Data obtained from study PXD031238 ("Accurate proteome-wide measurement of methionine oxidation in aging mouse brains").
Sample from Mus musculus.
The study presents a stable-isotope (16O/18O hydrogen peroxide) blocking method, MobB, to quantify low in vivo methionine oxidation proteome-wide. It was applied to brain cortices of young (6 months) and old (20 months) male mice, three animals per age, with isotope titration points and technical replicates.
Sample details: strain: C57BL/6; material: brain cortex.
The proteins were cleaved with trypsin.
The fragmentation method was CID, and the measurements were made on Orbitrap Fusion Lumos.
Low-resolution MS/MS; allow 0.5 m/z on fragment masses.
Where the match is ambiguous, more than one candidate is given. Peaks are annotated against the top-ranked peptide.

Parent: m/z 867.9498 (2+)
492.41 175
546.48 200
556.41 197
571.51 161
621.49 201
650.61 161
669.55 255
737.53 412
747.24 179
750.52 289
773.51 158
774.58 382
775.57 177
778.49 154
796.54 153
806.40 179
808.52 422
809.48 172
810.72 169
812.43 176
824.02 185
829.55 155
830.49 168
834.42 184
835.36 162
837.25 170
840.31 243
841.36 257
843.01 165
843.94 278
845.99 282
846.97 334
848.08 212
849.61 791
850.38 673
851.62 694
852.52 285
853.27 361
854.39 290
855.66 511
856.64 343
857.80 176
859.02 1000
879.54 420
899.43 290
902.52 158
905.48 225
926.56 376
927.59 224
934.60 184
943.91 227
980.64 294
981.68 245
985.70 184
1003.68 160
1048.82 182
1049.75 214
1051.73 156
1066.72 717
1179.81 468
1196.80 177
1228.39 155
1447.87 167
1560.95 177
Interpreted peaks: y4 (492.41) | y5 (621.49) | y6 (750.52) | y7 (851.62) | y9 (1066.72) | y10 (1179.81) | y13++ (747.24) | b5 (556.41) | b6 (669.55) | b9 (985.70) | b13 (1447.87) | b14 (1560.95) | precursor-H2O++ (859.02) | y7 M+1 (852.52)
Putative peptide: EIVDVISQTEEGFIR
Reliability: 0.99
Modified residues: none | Cleavages seen: 9 of 14 | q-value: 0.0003 | Protein match: Dendrin (Ddn, Q80TS7) | Protein's organism: Mus musculus | Order taken from the database: E1-I2, V3-V5, S7-Q8, G12-F13